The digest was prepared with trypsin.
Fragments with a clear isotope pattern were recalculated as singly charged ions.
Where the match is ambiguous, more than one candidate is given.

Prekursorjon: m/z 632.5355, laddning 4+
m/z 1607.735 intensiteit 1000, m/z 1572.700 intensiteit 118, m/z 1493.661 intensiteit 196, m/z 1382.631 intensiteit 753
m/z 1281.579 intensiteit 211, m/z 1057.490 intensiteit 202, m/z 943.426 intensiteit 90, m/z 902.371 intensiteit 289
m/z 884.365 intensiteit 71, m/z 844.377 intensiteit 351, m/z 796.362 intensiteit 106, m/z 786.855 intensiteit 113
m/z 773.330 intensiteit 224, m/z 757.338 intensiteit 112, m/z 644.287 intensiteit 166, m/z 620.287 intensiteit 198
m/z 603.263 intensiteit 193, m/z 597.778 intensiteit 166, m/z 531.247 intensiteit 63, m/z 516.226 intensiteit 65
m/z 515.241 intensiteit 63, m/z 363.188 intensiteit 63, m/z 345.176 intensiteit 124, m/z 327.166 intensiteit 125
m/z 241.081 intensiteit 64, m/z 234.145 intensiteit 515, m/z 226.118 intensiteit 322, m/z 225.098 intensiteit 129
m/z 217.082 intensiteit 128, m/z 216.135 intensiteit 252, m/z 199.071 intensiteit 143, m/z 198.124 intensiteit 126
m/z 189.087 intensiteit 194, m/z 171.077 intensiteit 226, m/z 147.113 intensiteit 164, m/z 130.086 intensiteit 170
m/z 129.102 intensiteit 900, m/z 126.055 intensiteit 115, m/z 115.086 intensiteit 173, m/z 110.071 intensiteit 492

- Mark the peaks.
  1607.735 y14+ | 129.102 y1-H2O+ | 1382.631 y12+ | 234.145 y2+ | 110.071 Imm-H | 844.377 y7+ | 226.118 internal PQ | 902.371 b8-H2O+ | 216.135 y2-H2O+ | 773.330 b7-H2O+ | 1281.579 y11+ | 1057.490 y9+ | 620.287 y5+ | 1493.661 y13-NH3+ | 189.087 a2+ | 603.263 y5-NH3+ | 130.086 y1-NH3+ | 644.287 b6-H2O+ | 597.778 y10++ | 147.113 y1+ | 199.071 b2-H2O+ | 225.098 internal SH | 217.082 b2+ | 198.124 internal PQ-CO | 327.166 internal PQT | 345.176 y3-H2O+ | 516.226 b5-NH3+ | 515.241 b5-H2O+ | 363.188 y3+

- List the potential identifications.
  1) ESTSKEEEPQTSHNVSHQEESK, very high, 99%

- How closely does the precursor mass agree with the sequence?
  Calculation gives m/z 632.5349, hence an error of +0.9 ppm.

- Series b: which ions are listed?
  b2.

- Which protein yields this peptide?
  Ubiquitin-protein ligase E3A (LOC118263371, A0A2H1VIH1, Spodoptera frugiperda), residues 152 to 173.